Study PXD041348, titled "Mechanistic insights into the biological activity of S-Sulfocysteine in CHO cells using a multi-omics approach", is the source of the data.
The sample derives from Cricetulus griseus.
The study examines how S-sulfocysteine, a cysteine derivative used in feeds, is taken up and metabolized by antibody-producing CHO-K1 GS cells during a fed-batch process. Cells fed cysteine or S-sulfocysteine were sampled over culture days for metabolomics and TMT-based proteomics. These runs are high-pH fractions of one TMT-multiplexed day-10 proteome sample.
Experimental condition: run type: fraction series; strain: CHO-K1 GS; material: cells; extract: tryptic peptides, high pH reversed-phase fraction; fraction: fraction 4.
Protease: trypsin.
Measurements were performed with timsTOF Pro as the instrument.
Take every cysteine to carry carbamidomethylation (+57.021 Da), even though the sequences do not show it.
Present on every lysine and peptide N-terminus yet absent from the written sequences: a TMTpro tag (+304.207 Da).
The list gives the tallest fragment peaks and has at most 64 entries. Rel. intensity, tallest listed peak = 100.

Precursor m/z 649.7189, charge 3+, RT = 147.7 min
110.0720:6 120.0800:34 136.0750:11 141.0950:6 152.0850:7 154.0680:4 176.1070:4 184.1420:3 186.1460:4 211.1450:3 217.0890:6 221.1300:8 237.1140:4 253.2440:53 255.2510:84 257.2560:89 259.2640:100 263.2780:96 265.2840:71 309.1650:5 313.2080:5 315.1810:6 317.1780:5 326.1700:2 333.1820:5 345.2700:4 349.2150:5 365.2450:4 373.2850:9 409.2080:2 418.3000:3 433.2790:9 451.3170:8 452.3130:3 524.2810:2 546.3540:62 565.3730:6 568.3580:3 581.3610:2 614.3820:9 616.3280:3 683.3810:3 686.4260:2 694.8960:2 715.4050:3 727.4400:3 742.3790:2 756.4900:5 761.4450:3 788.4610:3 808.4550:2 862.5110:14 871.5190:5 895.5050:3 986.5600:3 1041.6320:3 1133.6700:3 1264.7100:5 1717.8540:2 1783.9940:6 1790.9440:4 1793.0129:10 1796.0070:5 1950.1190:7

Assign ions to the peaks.
* 451.32 = y1+ +K
* 614.38 = y2+ +Y
* 761.45 = y3+ +F
* 433.28 = b2+ +GA
* 546.35 = b3+ +L
* 756.49 = b5+ +PL
* 871.52 = b6+ +D
* 120.08 = imm. F
* 136.08 = imm. Y

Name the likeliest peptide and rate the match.
GALPLDTITFYK - firm

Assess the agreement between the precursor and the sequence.
We calculate m/z 649.7197, so the error is -1.3 ppm.

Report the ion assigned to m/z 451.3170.
m/z: 451.3170 | Ion: y1+ | Description: the last residue (K), charge 1+